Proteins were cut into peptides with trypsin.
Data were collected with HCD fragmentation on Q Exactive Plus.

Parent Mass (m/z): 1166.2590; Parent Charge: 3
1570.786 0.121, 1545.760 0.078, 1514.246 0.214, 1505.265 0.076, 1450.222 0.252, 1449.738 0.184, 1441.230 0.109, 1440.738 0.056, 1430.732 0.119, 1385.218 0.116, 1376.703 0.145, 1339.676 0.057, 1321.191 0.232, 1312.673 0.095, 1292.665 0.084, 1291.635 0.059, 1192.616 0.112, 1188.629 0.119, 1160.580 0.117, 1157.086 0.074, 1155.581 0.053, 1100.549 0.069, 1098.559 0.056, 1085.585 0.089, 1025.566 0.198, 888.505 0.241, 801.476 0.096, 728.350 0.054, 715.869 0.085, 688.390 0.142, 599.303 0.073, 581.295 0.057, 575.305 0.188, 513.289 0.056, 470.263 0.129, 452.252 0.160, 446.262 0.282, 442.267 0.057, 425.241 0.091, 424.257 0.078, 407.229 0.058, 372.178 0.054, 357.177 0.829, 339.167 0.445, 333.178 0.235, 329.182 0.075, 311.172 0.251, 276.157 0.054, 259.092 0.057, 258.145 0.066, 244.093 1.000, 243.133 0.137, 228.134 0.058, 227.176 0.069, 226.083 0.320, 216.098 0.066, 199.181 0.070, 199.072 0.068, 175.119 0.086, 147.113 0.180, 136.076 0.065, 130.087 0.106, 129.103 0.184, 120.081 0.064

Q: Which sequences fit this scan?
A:
1. ENLLEEQGSIALRQEQIDNQYHSLLELGEK, very strong

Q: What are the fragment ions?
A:
  129.103 y1-H2O
  130.087 y1-NH3
  136.076 imm Y
  147.113 y1
  199.181 internal-LL-CO
  216.098 a2
  226.083 b2-H2O
  227.176 internal-LL
  228.134 internal-NL
  243.133 internal-LE
  244.093 b2
  258.145 y2-H2O
  259.092 internal-EE
  276.157 y2
  329.182 a3
  333.178 y3
  339.167 b3-H2O
  357.177 b3
  372.178 internal-LEE
  442.267 a4
  446.262 y4
  452.252 b4-H2O
  470.263 b4
  513.289 y9²⁺
  575.305 y5
  581.295 b5-H2O
  599.303 b5
  688.390 y6
  715.869 y12²⁺
  728.350 b6
  801.476 y7
  888.505 y8
  1025.566 y9
  1100.549 y18²⁺
  1160.580 precursor-NH3³⁺
  1188.629 y10
  1192.616 y20²⁺
  1292.665 y22²⁺
  1312.673 y23-NH3²⁺
  1321.191 y23²⁺
  1376.703 y24-NH3²⁺
  1385.218 y24²⁺
  1430.732 y12
  1440.738 y25-H2O²⁺
  1441.230 y25-NH3²⁺
  1449.738 y25²⁺
  1505.265 y26-H2O²⁺
  1514.246 y26²⁺
  1545.760 y13
  1570.786 y27²⁺

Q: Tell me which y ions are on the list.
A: y1, y2, y3, y4, y5, y6, y7, y8, y9, y10, y12, y13, y18, y20, y22, y23, y24, y25, y26 and y27.